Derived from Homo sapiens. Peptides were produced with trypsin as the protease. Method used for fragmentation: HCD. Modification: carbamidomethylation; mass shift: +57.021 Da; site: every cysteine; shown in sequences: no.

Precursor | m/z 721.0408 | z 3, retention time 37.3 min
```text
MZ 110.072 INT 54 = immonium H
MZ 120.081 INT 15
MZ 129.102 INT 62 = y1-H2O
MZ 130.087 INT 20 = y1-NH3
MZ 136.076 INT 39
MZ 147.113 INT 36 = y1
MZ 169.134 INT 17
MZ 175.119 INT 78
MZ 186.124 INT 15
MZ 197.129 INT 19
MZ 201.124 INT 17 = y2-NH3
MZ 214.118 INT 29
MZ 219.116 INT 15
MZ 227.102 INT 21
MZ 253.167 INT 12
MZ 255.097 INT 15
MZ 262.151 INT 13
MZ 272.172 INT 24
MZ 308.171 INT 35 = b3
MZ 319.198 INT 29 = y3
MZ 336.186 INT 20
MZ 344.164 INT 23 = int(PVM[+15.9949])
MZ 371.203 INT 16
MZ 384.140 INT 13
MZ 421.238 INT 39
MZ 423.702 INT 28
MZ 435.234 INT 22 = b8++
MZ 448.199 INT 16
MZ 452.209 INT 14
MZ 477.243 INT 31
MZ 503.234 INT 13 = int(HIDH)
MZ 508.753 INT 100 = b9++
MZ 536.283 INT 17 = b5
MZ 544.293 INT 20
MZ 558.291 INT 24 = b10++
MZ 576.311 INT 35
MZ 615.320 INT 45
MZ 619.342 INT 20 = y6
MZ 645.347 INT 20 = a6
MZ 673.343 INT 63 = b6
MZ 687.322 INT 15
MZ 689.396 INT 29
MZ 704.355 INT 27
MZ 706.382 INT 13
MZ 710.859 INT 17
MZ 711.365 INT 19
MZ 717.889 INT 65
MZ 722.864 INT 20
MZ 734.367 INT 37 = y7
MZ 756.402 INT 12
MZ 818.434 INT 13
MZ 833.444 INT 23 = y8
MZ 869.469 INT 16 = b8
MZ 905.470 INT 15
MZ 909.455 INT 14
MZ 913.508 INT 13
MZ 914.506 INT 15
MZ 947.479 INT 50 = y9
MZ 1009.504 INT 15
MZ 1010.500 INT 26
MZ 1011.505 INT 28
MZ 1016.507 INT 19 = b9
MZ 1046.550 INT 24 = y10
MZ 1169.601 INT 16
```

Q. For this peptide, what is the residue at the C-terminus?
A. Lysine (K).

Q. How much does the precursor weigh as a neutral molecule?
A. That works out to 2160.101 Da: (m/z − 1.00728) × 3.

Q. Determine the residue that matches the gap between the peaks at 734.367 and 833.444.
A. The spacing comes out at 99.077. That corresponds to valine (V), residue mass 99.068.

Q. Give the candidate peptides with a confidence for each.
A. LGHIDHPVM[+15.9949]VVNVDNSVTAK
Confidence: 99%

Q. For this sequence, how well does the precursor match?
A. theoretical_mz=721.0405; error=+0.4 ppm.

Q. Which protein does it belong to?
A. Centrosome-associated protein 350 (CEP350, Q5VT06), residues 306 to 325.